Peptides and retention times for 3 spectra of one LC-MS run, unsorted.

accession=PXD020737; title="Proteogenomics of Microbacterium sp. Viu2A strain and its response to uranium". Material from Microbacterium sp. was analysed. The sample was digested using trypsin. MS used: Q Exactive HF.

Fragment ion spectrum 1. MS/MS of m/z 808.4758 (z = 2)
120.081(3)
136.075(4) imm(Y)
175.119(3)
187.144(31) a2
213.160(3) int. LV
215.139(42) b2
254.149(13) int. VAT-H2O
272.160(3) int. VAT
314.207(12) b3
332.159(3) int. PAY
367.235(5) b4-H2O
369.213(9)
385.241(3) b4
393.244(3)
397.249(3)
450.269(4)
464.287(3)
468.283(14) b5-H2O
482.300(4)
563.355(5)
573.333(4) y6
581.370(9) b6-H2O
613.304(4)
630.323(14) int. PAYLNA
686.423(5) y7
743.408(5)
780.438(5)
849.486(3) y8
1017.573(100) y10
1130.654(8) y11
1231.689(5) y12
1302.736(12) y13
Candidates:
  TLVATLPAYLNAIAGK	99%
Elution time: 116.2 minutes

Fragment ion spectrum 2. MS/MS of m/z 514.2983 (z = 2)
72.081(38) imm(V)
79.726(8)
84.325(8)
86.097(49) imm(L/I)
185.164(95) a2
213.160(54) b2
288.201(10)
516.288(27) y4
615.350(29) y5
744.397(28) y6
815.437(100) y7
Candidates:
  VLAEVQVNR	99%
Elution time: 38.8 minutes

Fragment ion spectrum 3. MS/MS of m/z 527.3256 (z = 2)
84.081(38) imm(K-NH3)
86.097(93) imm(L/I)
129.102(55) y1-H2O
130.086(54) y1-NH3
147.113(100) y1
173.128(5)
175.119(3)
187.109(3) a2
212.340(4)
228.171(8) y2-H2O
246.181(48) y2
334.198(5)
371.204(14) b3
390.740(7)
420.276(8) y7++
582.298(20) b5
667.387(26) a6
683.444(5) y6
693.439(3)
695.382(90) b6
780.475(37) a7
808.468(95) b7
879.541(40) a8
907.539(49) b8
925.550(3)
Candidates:
  VDRPNLLVK	99%
Elution time: 39.3 minutes